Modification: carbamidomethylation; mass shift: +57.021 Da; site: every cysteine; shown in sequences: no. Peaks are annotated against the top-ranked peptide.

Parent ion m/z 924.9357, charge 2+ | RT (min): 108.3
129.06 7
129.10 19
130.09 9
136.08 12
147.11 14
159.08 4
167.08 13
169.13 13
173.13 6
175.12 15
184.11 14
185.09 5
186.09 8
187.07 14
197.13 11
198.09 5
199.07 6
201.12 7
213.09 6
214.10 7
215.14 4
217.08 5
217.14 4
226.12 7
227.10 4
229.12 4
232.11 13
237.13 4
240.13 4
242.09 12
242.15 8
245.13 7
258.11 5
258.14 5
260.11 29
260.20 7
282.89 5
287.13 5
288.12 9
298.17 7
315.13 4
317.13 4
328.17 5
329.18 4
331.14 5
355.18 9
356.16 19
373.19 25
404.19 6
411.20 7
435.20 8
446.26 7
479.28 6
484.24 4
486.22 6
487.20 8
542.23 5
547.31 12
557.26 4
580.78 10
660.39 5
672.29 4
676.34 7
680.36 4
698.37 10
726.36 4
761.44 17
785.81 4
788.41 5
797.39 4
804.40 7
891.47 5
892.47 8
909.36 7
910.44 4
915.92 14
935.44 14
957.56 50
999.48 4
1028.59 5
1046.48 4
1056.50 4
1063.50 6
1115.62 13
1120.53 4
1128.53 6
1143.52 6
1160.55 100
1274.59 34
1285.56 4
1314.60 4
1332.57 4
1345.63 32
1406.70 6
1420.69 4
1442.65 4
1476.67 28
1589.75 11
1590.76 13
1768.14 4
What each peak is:
175.12  y1 +R
435.20  y3 +ME
676.34  y5 +QL
804.40  y6 +Q
935.44  y7 +M
1063.50  y8 +Q
1160.55  y9 +P
580.78  y9^2
1274.59  y10 +N
1345.63  y11 +A
1476.67  y12 +M
1589.75  y13 +I
260.11  b2 +QM
373.19  b3 +I
287.13  y2-NH3
1046.48  y8-NH3
1143.52  y9-NH3
242.09  b2-H2O
355.18  b3-H2O
356.16  b3-NH3
486.22  b4-H2O
487.20  b4-NH3
557.26  b5-H2O
672.29  b6-NH3
232.11  a2
915.92  precursor-H2O^2
217.14  int MI-CO
226.12  int PQ
242.15  int QL
245.13  int MI
317.13  int MAN
726.36  int PQMQQL
1590.76  y13 M+1
ID: QMIMANPQMQQLMER (0.99)
Mods: none | Chemical formula: C75H129N23O23S4 | Cleavages seen: 11 of 14 | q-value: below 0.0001 | Protein match: Ubiquilin-4 (UBQLN4, A0A671V679) | Species: Sparus aurata | Observed mass: 1847.857 Da | Stretches of unproven order: Q1-M2, Q11-L12, M13-E14
Probably mixed in: GAGETTGVVHFEQESESAPVTLTGEIK, charge 3, m/z 925.12; its peaks: b2 129.06, y1 147.11, b3 186.09, y2 260.20, b4 315.13, y4 446.26, y5 547.31, y6 660.39, y7 761.44, y9 957.56, y10 1028.59, b11 1056.50, y11 1115.62, b14 1442.65

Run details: This one is from Sparus aurata. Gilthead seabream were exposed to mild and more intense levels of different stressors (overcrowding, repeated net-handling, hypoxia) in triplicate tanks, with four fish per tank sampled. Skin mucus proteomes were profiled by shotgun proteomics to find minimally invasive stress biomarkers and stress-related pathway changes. For digestion, trypsin was used. The mass spectrometer was Q Exactive.